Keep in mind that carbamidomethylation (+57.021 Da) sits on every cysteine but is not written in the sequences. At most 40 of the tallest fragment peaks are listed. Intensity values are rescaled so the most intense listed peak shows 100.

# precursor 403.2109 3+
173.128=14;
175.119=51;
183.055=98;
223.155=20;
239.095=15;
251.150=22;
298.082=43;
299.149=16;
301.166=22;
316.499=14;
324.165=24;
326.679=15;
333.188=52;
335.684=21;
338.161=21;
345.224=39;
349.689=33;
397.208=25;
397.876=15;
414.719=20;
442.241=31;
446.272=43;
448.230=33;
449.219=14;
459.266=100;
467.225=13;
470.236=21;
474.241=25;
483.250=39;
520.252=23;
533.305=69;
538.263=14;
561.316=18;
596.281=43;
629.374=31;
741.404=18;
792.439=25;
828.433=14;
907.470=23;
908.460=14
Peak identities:
y1	175.119
y6-H2O²⁺	326.679
y3	333.188
y6²⁺	335.684
b6²⁺	338.161
parent-H2O³⁺	397.208
y8²⁺	414.719
y4	446.272
b4-H2O	449.219
b4	467.225
y9-H2O²⁺	474.241
y9²⁺	483.250
b5-H2O	520.252
y5	533.305
b5	538.263
y7	741.404
y8	828.433
Ranked matches:
* [+42.0106]-SLHSAHSLASR | 99%
Modified residues: acetylation on the N-terminus | Formula: C50H82N18O17 | Mass error: +0.3 ppm | Protein: Protein transport protein Sec16A (SEC16A, O15027)

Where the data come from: The sample is from Homo sapiens. Recorded for this sample: run type: fraction series; strain: Jurkat; material: cell lysate; extract: ubiquitinated peptides (COFRADIC enrichment); method: Q Exactive. enzyme=trypsin. The fragments were produced by HCD.